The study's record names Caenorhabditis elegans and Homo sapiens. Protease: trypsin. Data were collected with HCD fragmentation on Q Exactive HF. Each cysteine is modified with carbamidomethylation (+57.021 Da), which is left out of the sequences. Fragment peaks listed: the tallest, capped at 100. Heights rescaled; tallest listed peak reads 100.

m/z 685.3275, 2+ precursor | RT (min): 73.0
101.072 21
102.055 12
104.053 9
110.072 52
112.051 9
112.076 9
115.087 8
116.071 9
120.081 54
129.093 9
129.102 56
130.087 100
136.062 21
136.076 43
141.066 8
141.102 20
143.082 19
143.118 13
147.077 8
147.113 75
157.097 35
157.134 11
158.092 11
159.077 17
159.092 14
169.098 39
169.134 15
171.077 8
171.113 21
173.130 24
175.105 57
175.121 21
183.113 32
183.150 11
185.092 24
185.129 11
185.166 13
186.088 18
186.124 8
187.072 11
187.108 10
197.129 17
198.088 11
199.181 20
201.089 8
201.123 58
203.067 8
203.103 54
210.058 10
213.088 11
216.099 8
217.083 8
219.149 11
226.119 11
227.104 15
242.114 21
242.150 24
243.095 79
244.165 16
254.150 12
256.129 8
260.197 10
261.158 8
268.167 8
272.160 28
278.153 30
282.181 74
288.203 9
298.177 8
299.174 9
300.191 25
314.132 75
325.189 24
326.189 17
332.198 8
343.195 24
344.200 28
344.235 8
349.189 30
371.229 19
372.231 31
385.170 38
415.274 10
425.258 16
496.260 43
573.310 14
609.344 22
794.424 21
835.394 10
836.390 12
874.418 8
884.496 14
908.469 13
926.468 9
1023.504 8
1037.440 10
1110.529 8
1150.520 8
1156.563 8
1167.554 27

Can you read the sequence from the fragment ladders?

Taking the precursor at m/z 685.3275 with its charge of 2+, we get a neutral mass of 1368.640 Da.

Reading from the C-terminal end, the y series starts at water plus a proton (19.018):
y1 147.113: +128.095 = K
y2 278.153: +131.040 = M
y3 349.189: +71.036 = A
y4 496.260: +147.071 = F
y5 609.344: +113.084 = L/I
y7 794.424: +185.080 = a gap that fits A + N, or G + Q (order open)
y8 908.469: +114.045 = N
y9 1023.504: +115.035 = D
y10 1110.529: +87.025 = S
y11 1167.554: +57.025 = G
Subtract the last y ion from the whole peptide (MH+): 202.09 = a gap that fits A + M, or T + T (order open)

So far the sequence reads [202.09]GSDN[185.080]LFAMK, with masses in place of the unread parts. Mass does not tell L from I, so L stands for either.

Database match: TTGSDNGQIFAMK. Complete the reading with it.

- TT: calculated 202.095, observed 202.09
- GQ: calculated 185.080, observed 185.080
The whole peptide comes to 1368.634 Da, against 1368.640 measured.

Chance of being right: 0.99
What each peak is: y1 (147.113) | y2 (278.153) | y3 (349.189) | y4 (496.260) | y5 (609.344) | y7 (794.424) | y8 (908.469) | y9 (1023.504) | y10 (1110.529) | y11 (1167.554) | b2 (203.103) | y1-H2O (129.102) | y1-NH3 (130.087) | y11-NH3 (1150.520) | b2-H2O (185.092) | b3-H2O (242.114) | a2 (175.105) | int GQI (299.174) | int IFA (332.198) | imm. Q (101.072) | imm. M (104.053) | imm. F (120.081)